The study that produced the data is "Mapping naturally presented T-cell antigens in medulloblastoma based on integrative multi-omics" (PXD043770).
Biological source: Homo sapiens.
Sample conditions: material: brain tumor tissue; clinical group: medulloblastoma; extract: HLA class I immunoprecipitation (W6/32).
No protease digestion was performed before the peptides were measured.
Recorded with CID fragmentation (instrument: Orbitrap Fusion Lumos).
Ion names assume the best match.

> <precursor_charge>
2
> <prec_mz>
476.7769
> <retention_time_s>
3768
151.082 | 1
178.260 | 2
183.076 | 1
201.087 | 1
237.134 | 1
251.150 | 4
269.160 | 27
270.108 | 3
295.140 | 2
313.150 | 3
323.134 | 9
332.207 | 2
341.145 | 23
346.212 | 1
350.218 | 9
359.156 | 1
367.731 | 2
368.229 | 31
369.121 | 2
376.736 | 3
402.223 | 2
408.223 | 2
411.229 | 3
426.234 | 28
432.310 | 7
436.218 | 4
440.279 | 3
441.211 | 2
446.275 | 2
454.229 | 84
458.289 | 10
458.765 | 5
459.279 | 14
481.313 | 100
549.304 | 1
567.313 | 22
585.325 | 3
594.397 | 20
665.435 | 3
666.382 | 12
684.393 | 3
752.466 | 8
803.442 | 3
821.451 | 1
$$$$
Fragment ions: 269.16 is y(2) +HL; 368.23 is y(3) +V; 481.31 is y(4) +L; 594.40 is y(5) +I; 665.44 is y(6) +A; 752.47 is y(7) +S; 376.74 is y(7)^2; 201.09 is b(2) +EA; 359.16 is b(4) +SA; 585.33 is b(6) +IL; 684.39 is b(7) +V; 821.45 is b(8) +H; 411.23 is b(8)^2; 251.15 is y(2)-H2O; 350.22 is y(3)-H2O; 367.73 is y(7)-H2O^2; 183.08 is b(2)-H2O; 270.11 is b(3)-H2O; 341.15 is b(4)-H2O; 454.23 is b(5)-H2O; 567.31 is b(6)-H2O; 666.38 is b(7)-H2O; 803.44 is b(8)-H2O; 402.22 is b(8)-H2O^2; 237.13 is internal VH
Peptide call: EASAILVHL
Reliability: near certain
Formula: C43H73N11O13 | Precursor mass error: +0.3 ppm | Share of listed intensity explained: 79% | Bonds covered: 7 of 8